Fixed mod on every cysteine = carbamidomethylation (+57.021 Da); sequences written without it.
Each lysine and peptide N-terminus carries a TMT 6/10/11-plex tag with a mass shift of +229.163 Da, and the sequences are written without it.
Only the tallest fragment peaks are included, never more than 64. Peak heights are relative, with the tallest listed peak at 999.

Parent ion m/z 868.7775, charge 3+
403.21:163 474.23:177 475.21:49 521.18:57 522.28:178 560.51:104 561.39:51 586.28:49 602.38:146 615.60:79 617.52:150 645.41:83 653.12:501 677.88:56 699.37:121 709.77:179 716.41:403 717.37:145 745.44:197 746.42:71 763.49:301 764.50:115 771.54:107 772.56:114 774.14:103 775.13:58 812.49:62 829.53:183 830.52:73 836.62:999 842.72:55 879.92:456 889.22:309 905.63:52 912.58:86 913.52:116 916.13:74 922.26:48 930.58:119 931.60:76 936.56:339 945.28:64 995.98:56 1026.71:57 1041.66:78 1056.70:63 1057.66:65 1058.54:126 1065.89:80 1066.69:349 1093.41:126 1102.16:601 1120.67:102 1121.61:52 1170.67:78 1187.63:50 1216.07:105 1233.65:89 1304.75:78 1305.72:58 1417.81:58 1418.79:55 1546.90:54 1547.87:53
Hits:
1. YEPGSPPYLALEQTLNQANNR (secure)
Mods: only the fixed ones
Formula: C112[13C]4H179N30[15N]O37
Monoisotopic mass: 2603.3183 Da
Share of listed intensity explained: 52%
Protein: Photosystem I reaction center subunit III (PCAL00307_LOCUS15782, A0A7S4A0R8)
Protein positions: 94-114
Protein's organism: Pelagomonas calceolata
Observed mass: 2603.311 Da
Residues whose order the peaks leave open: Y1-E2, P3-S5, P6-Y8
Explained peaks: 403.21 is y3, 474.23 is y4, 475.21 is y4 13C, 522.28 is b2, 602.38 is y5, 617.52 is b9++, 653.12 is b10++, 699.37 is y6-NH3, 709.77 is b11++, 716.41 is y6, 717.37 is y6 13C, 745.44 is b5-H2O, 746.42 is b5-H2O 13C, 763.49 is b5, 764.50 is b5 13C, 774.14 is b12++, 812.49 is y7-NH3, 829.53 is y7, 830.52 is y7 13C, 912.58 is y16-H2O++ or y8-H2O, 913.52 is y8-NH3, 930.58 is y8, 931.60 is y8 13C, 945.28 is b15++, 1041.66 is y9-NH3, 1058.54 is y9, 1120.67 is b8, 1121.61 is b8 13C, 1170.67 is y10-NH3, 1187.63 is y10, 1216.07 is b20++, 1233.65 is b9, 1304.75 is b10, 1305.72 is b10 13C, 1417.81 is b11, 1418.79 is b11 13C, 1546.90 is b12, 1547.87 is b12 13C

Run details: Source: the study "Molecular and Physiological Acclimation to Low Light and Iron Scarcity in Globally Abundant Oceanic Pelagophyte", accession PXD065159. Organism: Pelagomonas calceolata. Sample conditions: strain: CCMP1756; material: cells; medium: Aquil synthetic seawater; mixed conditions: iron replete, deplete and resupply at high and low light, day and night, plus pooled reference; fraction: 10. Peptides were generated by digestion with trypsin. The instrument was LTQ Orbitrap Velos, and the fragmentation method was CID. Fragment m/z values are accurate only to about 0.5.